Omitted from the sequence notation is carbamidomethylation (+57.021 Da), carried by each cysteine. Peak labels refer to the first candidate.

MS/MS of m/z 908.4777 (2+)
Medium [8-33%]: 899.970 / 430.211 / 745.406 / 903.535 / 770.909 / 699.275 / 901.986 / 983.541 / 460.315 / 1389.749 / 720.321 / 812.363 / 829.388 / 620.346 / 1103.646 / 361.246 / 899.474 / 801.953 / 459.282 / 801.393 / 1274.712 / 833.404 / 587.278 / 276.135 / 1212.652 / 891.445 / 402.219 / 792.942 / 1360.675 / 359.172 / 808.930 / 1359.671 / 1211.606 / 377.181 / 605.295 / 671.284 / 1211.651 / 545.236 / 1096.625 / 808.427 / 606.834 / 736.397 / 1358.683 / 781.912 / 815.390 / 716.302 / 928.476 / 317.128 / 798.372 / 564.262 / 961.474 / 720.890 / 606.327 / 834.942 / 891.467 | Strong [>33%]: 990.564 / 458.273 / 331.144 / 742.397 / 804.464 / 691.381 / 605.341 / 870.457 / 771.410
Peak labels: y4 = 458.273, y5 = 605.341, y6 = 742.397, y7 = 870.457, y8 = 983.541, y9 = 1096.625, y10 = 1211.651, y10 2+ = 606.327, y13 2+ = 770.909, y14 2+ = 834.942, b2 = 276.135, b3 = 377.181, b5 = 605.295, b6 = 720.321, b7 = 833.404, b10 = 1211.606, b11 = 1358.683, b3-H2O = 359.172, b5-H2O = 587.278, b7-H2O = 815.390, b8-H2O = 928.476, precursor-H2O 2+ = 899.474, precursor-NH3 2+ = 899.970, y10 2+ isotope = 606.834, y13 2+ isotope = 771.410, y10 isotope = 1212.652
Plausible peptides:
1) FQTLDDLLQHFPSVR, secure, 99%
Elemental formula: C83H126N22O24
Calculated mass: 1814.9315 Da
Bond coverage: 10 of 14
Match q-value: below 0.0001
Observed mass: 1814.941 Da

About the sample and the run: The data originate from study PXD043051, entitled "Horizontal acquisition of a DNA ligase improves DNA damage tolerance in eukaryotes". Species sampled: Adineta vaga. Experimental condition: material: whole animal soluble protein extract. Peptides were generated by digestion with trypsin. Instrument used: timsTOF Pro.